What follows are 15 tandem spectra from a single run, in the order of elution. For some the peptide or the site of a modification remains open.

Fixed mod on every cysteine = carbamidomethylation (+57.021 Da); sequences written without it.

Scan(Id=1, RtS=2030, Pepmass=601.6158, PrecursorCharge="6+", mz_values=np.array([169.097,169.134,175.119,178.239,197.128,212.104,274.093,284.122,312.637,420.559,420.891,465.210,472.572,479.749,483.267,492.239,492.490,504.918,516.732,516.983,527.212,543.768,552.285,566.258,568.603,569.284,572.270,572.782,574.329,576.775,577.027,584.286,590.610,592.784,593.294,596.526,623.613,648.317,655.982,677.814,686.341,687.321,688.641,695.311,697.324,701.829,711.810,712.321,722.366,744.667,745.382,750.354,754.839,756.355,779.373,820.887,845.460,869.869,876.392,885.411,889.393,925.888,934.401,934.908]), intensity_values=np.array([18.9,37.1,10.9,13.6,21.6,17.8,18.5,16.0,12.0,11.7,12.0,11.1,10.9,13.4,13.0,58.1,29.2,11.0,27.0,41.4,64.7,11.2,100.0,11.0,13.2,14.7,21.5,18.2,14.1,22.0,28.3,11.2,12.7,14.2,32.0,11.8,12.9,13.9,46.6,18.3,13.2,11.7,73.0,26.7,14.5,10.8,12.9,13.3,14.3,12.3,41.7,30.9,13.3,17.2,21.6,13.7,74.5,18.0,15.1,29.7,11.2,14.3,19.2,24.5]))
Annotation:
175.119: y1 +R
697.324: y13²⁺
465.210: y13³⁺
869.869: y16²⁺ +ESE
934.401: y17²⁺ +E
688.641: y19³⁺ +PV
712.321: y20³⁺ +A
744.667: y21³⁺ +P
483.267: b5
845.460: b9
593.294: b13²⁺
686.341: b15²⁺ +AD
648.317: y13-H3PO4²⁺
756.355: y15-H3PO4²⁺
820.887: y16-H3PO4²⁺
885.411: y17-H3PO4²⁺
925.888: y17-NH3²⁺
212.104: b3-H2O
677.814: b15-NH3²⁺
284.122: int. PAD
527.212: int. PADGAD
934.908: y17²⁺ iso1
ID: ASAPRPPPAPADGADPAPVEESEARPDGEGS[+79.9663]PSKGR as its M+2 isotope
Match confidence: moderate, 65%
Alternatives: ASAPRPPPAPADGADPAPVEESEARPDGEGSPS[+79.9663]KGR as its M+2 isotope - very low, 25%
Localization is not certain.
Taxon: Mus musculus | Neutral mass: 3603.651 Da (M+2 peak)

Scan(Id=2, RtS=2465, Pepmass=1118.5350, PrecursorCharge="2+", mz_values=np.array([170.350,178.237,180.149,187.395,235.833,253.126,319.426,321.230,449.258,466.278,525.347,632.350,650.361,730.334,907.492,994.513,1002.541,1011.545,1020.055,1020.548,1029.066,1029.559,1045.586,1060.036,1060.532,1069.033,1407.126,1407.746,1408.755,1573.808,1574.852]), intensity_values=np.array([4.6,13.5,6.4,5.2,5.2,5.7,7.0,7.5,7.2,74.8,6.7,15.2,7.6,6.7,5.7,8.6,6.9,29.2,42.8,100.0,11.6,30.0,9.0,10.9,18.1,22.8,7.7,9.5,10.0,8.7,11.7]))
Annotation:
466.278: y4
650.361: y6 +PS
525.347: b5
449.258: y4-NH3
632.350: y6-H2O
1045.586: y10-H3PO4
321.230: b3-H2O
994.513: b10-H3PO4
1069.033: parent-H3PO4²⁺
ID: KPLSVS[+79.9663]PSTDGLRS[+79.9663]PSPPPR as its M+1 isotope
Match confidence: very low, 30%
Alternatives: KPLSVSPS[+79.9663]TDGLRS[+79.9663]PSPPPR as its M+1 isotope - very low, 5%; KPLSVS[+79.9663]PSTDGLRSPS[+79.9663]PPPR as its M+1 isotope - very low, 5%
Localization is not certain.
Neutral mass: 2235.055 Da (M+1 peak)

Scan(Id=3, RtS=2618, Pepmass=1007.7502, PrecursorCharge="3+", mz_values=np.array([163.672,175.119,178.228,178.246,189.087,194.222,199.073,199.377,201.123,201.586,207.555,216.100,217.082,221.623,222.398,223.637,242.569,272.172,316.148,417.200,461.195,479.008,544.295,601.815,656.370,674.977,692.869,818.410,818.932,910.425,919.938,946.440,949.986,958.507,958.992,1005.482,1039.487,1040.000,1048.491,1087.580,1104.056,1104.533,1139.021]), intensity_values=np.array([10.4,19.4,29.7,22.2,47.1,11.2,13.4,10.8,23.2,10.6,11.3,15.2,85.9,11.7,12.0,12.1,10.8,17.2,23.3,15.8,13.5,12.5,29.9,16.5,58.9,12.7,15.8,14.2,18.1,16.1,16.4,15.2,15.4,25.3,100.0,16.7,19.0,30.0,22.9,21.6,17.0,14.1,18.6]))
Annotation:
175.119: y1 +R
656.370: y6
1087.580: y10
544.295: y10²⁺
601.815: y11²⁺ +D
217.082: b2 +SE
316.148: b3 +V
417.200: b4 +T
692.869: y13-H3PO4²⁺
199.073: b2-H2O
189.087: a2
ID: SEVTSQS[+79.9663]GLS[+79.9663]NSSDS[+79.9663]LDSSTRPPSVTR
Match confidence: very low, 20%
Alternatives: SEVTS[+79.9663]QSGLS[+79.9663]NSSDS[+79.9663]LDSSTRPPSVTR - very low, 15%; SEVTS[+79.9663]QS[+79.9663]GLSNSSDS[+79.9663]LDSSTRPPSVTR - very low, 15%; SEVTSQS[+79.9663]GLS[+79.9663]NSS[+79.9663]DSLDSSTRPPSVTR - very low, 5%
Localization is not certain.
Neutral mass: 3020.229 Da

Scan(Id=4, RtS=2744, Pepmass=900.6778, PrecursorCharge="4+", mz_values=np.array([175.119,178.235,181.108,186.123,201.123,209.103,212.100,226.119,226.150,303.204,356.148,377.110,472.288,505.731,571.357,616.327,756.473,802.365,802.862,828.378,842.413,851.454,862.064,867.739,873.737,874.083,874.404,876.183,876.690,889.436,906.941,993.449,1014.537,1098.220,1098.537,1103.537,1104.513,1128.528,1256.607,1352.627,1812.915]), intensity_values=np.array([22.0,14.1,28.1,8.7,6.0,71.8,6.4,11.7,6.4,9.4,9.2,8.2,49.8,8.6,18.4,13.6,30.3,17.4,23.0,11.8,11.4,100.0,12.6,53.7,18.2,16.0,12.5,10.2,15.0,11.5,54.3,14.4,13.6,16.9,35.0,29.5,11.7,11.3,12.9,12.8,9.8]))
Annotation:
175.119: y1 +R
472.288: y4 +PLS
571.357: y5 +V
756.473: y7 +GK
906.941: y17²⁺
209.103: b2 +HA
181.108: a2
226.119: int. APG
356.148: int. PEE
ID: HAPGVS[+79.9663]KEDAEEQTVKPGPEEAMSEEGKVPLSR as its M+1 isotope
Match confidence: low, 50%
Alternatives: HAPGVSKEDAEEQT[+79.9663]VKPGPEEAMSEEGKVPLSR as its M+1 isotope - very low, 10%
Localization is not certain.
Neutral mass: 3598.682 Da (M+1 peak)

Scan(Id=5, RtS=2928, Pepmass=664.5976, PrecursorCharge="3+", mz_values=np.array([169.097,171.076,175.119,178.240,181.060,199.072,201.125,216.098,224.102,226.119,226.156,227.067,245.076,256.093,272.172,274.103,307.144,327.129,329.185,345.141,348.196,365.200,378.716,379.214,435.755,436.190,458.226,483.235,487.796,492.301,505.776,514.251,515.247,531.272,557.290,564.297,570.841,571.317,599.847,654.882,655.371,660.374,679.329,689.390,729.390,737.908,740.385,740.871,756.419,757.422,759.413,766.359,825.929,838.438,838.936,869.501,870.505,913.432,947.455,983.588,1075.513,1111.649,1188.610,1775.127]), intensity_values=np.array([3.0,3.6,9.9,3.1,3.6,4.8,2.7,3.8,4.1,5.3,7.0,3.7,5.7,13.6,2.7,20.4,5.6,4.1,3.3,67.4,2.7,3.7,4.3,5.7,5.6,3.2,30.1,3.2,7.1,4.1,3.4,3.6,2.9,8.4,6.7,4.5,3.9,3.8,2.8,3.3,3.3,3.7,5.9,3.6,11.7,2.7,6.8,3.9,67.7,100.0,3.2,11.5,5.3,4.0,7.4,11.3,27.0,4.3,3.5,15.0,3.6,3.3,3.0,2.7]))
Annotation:
564.297: y6
679.329: y7 +D
766.359: y8 +S
913.432: y9 +F
514.251: b5
201.125: y2-NH3
199.072: b2-H2O
ID: ESSPLY[+79.9663]S[+79.9663]PGFSDSTSAAK as its M+1 isotope
Match confidence: low, 50%
Alternatives: ESS[+79.9663]PLYS[+79.9663]PGFSDSTSAAK as its M+1 isotope - very low, 20%; ES[+79.9663]SPLYS[+79.9663]PGFSDSTSAAK as its M+1 isotope - very low, 10%
Localization is not certain.
Neutral mass: 1990.771 Da (M+1 peak)

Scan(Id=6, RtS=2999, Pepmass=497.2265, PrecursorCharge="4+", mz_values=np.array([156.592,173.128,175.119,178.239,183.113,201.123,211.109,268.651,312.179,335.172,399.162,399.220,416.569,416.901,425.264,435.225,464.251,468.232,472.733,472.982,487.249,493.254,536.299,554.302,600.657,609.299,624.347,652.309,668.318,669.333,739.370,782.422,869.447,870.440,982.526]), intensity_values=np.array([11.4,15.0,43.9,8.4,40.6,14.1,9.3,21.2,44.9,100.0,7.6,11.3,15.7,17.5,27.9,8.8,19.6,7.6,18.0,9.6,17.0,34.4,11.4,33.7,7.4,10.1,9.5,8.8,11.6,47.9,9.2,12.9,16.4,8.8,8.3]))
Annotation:
175.119: y1 +R
312.179: y2 +H
156.592: y2²⁺
425.264: y3 +I
669.333: y5 +ED
335.172: y5²⁺
652.309: y5-NH3
ID: AQVQLDS[+79.9663]DHLEEDIHR as its M+1 isotope
Match confidence: moderate, 70%
Neutral mass: 1984.877 Da (M+1 peak)

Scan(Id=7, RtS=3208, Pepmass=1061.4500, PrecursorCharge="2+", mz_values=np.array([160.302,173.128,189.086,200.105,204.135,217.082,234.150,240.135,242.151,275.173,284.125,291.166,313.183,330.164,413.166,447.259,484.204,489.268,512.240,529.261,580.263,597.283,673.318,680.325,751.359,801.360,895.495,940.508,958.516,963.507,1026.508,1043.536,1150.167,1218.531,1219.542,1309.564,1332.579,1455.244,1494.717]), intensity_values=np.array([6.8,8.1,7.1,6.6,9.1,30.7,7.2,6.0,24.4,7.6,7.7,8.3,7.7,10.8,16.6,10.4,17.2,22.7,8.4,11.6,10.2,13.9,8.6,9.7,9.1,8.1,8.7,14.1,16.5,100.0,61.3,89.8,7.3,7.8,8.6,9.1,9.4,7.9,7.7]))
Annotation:
204.135: y2 +GK
291.166: y3 +S
489.268: y5 +PT
217.082: b2 +SE
330.164: b3 +L
529.261: b5 +QA
673.318: y7-H3PO4
512.240: b5-NH3
1332.579: b11-H2O
189.086: a2
ID: SELQAYIEQCQDS[+79.9663]PTSGK as its M+1 isotope
Match confidence: high, 90%
Calculated monoisotopic mass: 2119.8769 Da | Share of listed intensity explained: 20% | Taxon: Mus musculus | Neutral mass: 2120.885 Da (M+1 peak)

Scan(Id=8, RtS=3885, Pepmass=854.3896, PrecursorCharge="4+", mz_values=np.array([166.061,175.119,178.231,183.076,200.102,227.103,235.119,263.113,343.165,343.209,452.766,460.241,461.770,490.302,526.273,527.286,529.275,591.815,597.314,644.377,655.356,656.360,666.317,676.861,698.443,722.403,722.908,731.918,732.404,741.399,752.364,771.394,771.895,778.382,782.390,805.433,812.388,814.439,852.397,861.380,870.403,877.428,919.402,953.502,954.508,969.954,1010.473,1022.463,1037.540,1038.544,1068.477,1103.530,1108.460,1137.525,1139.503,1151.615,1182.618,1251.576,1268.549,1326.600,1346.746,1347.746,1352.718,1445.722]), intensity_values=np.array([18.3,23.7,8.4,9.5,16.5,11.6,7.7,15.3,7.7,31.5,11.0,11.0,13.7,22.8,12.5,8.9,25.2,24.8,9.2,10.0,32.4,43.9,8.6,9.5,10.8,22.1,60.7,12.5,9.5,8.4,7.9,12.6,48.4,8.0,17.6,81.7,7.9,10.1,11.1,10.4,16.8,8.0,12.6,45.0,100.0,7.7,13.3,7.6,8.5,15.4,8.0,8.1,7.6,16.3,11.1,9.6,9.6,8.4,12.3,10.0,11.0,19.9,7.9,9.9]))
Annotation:
175.119: y1 +R
343.209: y3 +PA
698.443: b6
461.770: b8²⁺ +HS
527.286: b9²⁺ +M
1182.618: b10 +E
591.815: b10²⁺
1352.718: b12 +VA
676.861: b12²⁺
526.273: y6-H3PO4
597.314: y7-H3PO4
870.403: y10-H3PO4
861.380: y18-H3PO4²⁺
452.766: b8-H2O²⁺
ID: KLETLLHSMEVAQNGVAKEEGT[+79.9663]GESAGGS[+79.9663]PAR as its M+1 isotope
Match confidence: low, 60%
Alternatives: KLETLLHSMEVAQNGVAKEEGTGES[+79.9663]AGGS[+79.9663]PAR as its M+1 isotope - very low, 20%; KLETLLHSMEVAQN[+0.9840]GVAKEEGT[+79.9663]GES[+79.9663]AGGSPAR - very low, 10%
Taxon: Mus musculus | Neutral mass: 3413.529 Da (M+1 peak)

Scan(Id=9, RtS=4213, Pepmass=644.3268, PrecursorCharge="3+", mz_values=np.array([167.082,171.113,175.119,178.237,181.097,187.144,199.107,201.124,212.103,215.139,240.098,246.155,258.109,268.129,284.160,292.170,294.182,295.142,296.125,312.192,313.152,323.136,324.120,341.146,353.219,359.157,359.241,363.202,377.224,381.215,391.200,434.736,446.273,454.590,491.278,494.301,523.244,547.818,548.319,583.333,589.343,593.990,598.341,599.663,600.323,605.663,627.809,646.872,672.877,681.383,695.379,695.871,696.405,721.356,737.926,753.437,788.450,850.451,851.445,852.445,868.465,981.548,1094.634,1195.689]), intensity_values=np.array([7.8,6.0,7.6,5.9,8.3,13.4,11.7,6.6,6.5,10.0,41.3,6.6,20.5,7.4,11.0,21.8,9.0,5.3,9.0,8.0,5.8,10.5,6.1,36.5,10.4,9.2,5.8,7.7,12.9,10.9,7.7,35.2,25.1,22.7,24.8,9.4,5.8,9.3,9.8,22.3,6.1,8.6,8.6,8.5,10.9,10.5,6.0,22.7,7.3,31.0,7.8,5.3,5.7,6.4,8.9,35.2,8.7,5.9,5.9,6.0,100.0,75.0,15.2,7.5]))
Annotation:
175.119: y1 +R
246.155: y2 +A
359.241: y3 +I
446.273: y4 +S
583.333: y5 +H
292.170: y5²⁺
753.437: y7 +GL
377.224: y7²⁺
868.465: y8 +N[+0.9840]
434.736: y8²⁺
981.548: y9 +I
491.278: y9²⁺
1094.634: y10 +I
547.818: y10²⁺
258.109: b2 +EQ
359.157: b3 +T
850.451: y8-H2O
851.445: y8-NH3
589.343: y11-H3PO4²⁺
681.383: y13-H3PO4²⁺
737.926: y14-H3PO4²⁺
788.450: y15-H3PO4²⁺
240.098: b2-H2O
341.146: b3-H2O
852.445: b8-H3PO4
171.113: int. GL
187.144: int. TL-CO
201.124: int. LS
215.139: int. TL
548.319: y10²⁺ iso1
ID: EQTLSPT[+79.9663]IIN[+0.9840]GLHSIAR
Match confidence: high, 90%
Calculated monoisotopic mass: 1929.9561 Da | Share of listed intensity explained: 67% | Taxon: Mus musculus | Neutral mass: 1929.959 Da

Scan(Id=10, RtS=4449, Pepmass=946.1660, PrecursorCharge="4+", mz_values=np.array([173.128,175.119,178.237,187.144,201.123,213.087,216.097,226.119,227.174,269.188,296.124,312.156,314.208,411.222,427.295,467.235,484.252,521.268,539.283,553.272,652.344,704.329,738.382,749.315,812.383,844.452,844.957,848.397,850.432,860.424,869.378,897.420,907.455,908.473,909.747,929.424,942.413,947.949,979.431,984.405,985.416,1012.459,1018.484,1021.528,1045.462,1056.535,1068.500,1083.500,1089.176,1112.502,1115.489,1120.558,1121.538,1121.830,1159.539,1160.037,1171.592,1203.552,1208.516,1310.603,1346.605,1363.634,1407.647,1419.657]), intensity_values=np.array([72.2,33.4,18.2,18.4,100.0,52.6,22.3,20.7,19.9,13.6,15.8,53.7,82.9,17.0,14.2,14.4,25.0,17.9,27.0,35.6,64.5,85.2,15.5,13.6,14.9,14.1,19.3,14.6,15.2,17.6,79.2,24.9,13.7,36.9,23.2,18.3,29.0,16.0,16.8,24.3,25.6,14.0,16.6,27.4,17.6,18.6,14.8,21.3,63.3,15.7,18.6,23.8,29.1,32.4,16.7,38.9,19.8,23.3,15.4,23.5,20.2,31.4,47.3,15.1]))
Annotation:
175.119: y1 +R
484.252: y4 +PPD
652.344: y6 +PA
850.432: y8 +PT
907.455: y9 +G
738.382: y13²⁺
844.452: y15²⁺ +LV
908.473: y16²⁺ +Q
1021.528: y18²⁺ +PE
1120.558: y20-H3PO4²⁺
1115.489: b11-H3PO4
187.144: a2
844.957: y15²⁺ iso1
ID: TLKES[+79.9663]DSAEGDETES[+79.9663]PEQLVREPWGPTPAPPDR as its M+1 isotope
Match confidence: very low, 35%
Alternatives: T[+79.9663]LKESDSAEGDETES[+79.9663]PEQLVREPWGPTPAPPDR as its M+1 isotope - very low, 30%; TLKESDS[+79.9663]AEGDETES[+79.9663]PEQLVREPWGPTPAPPDR as its M+1 isotope - very low, 15%
Localization is not certain.
Neutral mass: 3780.635 Da (M+1 peak)

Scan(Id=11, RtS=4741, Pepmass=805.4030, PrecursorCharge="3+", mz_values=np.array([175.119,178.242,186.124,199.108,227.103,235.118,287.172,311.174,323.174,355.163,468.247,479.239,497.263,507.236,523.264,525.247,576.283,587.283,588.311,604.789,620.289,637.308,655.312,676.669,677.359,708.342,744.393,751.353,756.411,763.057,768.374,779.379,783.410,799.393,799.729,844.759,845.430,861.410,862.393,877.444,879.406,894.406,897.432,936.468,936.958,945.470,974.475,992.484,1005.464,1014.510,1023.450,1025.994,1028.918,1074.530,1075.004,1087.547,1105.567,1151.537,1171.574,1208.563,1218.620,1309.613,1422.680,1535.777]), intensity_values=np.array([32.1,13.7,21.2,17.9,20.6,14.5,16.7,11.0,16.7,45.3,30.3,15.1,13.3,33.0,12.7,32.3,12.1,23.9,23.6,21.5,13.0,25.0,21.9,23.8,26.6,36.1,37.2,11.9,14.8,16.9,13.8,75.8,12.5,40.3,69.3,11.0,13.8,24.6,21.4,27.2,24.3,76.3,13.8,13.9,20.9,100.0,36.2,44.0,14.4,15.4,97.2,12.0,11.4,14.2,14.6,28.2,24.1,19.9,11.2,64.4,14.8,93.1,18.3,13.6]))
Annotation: nothing assigned
ID: no confident match
Neutral mass: 2413.187 Da

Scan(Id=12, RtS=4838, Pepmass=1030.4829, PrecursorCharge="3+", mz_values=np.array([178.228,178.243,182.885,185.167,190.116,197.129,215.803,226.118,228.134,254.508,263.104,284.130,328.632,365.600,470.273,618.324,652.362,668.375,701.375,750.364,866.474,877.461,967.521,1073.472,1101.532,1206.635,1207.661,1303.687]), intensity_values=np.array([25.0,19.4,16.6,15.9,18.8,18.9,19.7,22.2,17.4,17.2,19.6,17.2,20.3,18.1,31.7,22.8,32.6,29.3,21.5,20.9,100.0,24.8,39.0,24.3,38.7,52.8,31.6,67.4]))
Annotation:
470.273: y4
668.375: y6 +PT
866.474: y8 +PT
967.521: y9 +T
1206.635: y12 +PAA
1303.687: y13 +P
652.362: y13²⁺
263.104: int. FD
ID: GAFDMSGVGGSLAESVGS[+79.9663]PPPAATPTPTPPTR
Match confidence: very low, 35%
Alternatives: GAFDMS[+79.9663]GVGGSLAESVGSPPPAATPTPTPPTR - very low, 10%; GAFDMSGVGGSLAES[+79.9663]VGSPPPAATPTPTPPTR - very low, 10%; GAFDMSGVGGS[+79.9663]LAESVGSPPPAATPTPTPPTR - very low, 5%
Localization is not certain.
Neutral mass: 3088.427 Da

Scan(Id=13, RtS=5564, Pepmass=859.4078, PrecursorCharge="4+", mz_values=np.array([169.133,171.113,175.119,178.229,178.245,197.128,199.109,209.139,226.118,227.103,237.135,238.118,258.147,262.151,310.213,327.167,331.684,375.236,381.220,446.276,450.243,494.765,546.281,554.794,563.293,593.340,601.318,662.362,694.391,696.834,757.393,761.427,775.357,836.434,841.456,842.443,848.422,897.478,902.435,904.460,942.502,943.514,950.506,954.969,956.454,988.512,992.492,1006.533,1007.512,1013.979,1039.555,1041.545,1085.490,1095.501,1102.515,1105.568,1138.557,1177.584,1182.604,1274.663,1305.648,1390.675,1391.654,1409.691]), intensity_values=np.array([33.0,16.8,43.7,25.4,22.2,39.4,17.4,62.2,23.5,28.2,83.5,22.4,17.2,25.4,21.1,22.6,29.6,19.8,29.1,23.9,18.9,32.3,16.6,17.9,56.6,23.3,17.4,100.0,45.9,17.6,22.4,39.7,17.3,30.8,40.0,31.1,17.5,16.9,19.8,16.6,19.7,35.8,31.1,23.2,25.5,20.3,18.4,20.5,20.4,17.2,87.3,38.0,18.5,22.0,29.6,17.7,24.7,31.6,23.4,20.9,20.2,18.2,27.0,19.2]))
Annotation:
175.119: y1 +R
262.151: y2 +S
375.236: y3 +L
446.276: y4 +A
593.340: y5 +F
694.391: y6 +T
841.456: y7 +F
942.502: y8 +T
1039.555: y9 +P
237.135: b2 +HV
563.293: b6
662.362: b7 +V
331.684: b7²⁺
761.427: b8 +V
381.220: b8²⁺
1006.533: b11 +SSA
1409.691: b15
554.794: y10-H3PO4²⁺
988.512: b11-H2O
494.765: b11-H2O²⁺
696.834: b15-NH3²⁺
1013.979: b21-NH3²⁺
209.139: a2
169.133: int. VP-CO
171.113: int. AV
197.128: int. VP
199.109: int. PT
258.147: int. SAV
310.213: int. PVL
327.167: int. PASA
ID: HVPASAVVSSAMNSAPVLGTS[+79.9663]PSS[+79.9663]PTFTFALSR as its M+1 isotope
Match confidence: low, 60%
Alternatives: HVPASAVVSSAMNSAPVLGT[+79.9663]SPSS[+79.9663]PTFTFALSR as its M+1 isotope - very low, 15%; HVPASAVVSSAMNSAPVLGTSPS[+79.9663]S[+79.9663]PTFTFALSR as its M+1 isotope - very low, 10%; HVPASAVVSSAMNS[+79.9663]APVLGTSPSS[+79.9663]PTFTFALSR as its M+1 isotope - very low, 5%
Localization is not certain.
Taxon: Mus musculus | Neutral mass: 3433.602 Da (M+1 peak)

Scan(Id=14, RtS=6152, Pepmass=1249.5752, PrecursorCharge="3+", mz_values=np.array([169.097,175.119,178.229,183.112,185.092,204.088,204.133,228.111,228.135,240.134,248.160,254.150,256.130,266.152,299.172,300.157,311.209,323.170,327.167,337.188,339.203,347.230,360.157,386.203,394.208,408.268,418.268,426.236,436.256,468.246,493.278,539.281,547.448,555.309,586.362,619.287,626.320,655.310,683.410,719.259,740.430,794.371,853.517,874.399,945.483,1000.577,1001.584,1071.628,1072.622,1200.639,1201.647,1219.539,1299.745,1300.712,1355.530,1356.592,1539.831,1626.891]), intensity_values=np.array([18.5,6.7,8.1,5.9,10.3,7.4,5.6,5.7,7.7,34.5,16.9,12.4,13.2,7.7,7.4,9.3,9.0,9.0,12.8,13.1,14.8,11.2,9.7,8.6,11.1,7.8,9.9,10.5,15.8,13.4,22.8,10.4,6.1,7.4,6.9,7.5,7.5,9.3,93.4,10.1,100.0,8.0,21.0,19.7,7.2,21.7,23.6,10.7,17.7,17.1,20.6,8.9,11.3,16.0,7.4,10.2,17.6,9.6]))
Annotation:
248.160: y2 +TK
347.230: y3 +V
418.268: y4 +A
586.362: y6 +PA
683.410: y7 +P
740.430: y8 +G
853.517: y9 +L
1000.577: y10 +F
1071.628: y11 +A
1299.745: y13 +VE
945.483: y19²⁺
386.203: b4
874.399: b8
254.150: b3-H2O
169.097: int. PA
228.135: int. LN
240.134: int. PAA
266.152: int. PPA
300.157: int. AVE
323.170: int. GPPA
337.188: int. PPAA
339.203: int. PAAV
360.157: int. PFD
436.256: int. PPAAV
468.246: int. PAAVE
539.281: int. PAAVEA
719.259: int. PFDEDD
1001.584: y10 iso1
1072.622: y11 iso1
ID: ASLNPFDEDDLSS[+79.9663]PTEGAIS[+79.9663]PAAVEAFLGPPAAVTK as its M+2 isotope
Match confidence: low, 50%
Alternatives: ASLNPFDEDDLS[+79.9663]SPTEGAIS[+79.9663]PAAVEAFLGPPAAVTK as its M+2 isotope - very low, 15%; ASLNPFDEDDLS[+79.9663]S[+79.9663]PTEGAISPAAVEAFLGPPAAVTK as its M+2 isotope - very low, 10%; ASLNPFDEDDLSSPT[+79.9663]EGAIS[+79.9663]PAAVEAFLGPPAAVTK as its M+2 isotope - very low, 5%
Localization is not certain.
Taxon: Mus musculus | Neutral mass: 3745.704 Da (M+2 peak)

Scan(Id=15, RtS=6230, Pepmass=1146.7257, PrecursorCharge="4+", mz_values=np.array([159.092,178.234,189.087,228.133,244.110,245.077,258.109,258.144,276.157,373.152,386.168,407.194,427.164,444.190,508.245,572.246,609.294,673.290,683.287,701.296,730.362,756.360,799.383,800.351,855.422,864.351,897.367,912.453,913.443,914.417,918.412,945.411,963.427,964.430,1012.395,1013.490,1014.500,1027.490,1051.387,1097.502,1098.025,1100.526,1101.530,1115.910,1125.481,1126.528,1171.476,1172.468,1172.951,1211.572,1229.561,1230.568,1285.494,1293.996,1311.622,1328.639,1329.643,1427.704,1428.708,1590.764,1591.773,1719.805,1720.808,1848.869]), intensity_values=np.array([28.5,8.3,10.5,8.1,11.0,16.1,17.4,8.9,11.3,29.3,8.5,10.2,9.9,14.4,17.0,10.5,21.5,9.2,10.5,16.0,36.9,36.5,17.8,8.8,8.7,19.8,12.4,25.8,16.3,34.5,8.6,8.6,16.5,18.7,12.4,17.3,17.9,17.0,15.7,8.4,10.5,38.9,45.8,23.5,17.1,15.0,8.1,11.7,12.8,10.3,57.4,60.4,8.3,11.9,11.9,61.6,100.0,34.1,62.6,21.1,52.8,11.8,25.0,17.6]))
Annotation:
276.157: y2 +EK
730.362: y6
897.367: y7 +S[+79.9663]
1012.395: y8 +D
1125.481: y9 +L
1171.476: b10
1051.387: b17²⁺
1115.910: b18²⁺ +E
1172.468: b19²⁺ +L
1293.996: b21²⁺ +NE
258.144: y2-H2O
799.383: y7-H3PO4
914.417: y8-H3PO4
1027.490: y9-H3PO4
1014.500: y18-H3PO4²⁺
444.190: b8-H2O²⁺
1285.494: b21-NH3²⁺
189.087: a2
159.092: imm(W)
ID: SEN[+0.9840]GDSWKEHFCDYTEDELNEILNGMDEVLDS[+79.9663]PEDLEK as its M+1 isotope
Match confidence: high, 90%
Calculated monoisotopic mass: 4581.8513 Da | Share of listed intensity explained: 23% | Taxon: Mus musculus | Neutral mass: 4582.874 Da (M+1 peak)

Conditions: The sample was sourced from Mus musculus. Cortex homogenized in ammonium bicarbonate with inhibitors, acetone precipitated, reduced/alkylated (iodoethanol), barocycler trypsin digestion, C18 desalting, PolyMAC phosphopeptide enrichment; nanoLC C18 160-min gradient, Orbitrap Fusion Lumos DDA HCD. The peptides come from proteins digested with trypsin. Acquisition details: instrument Orbitrap Fusion Lumos, fragmentation HCD.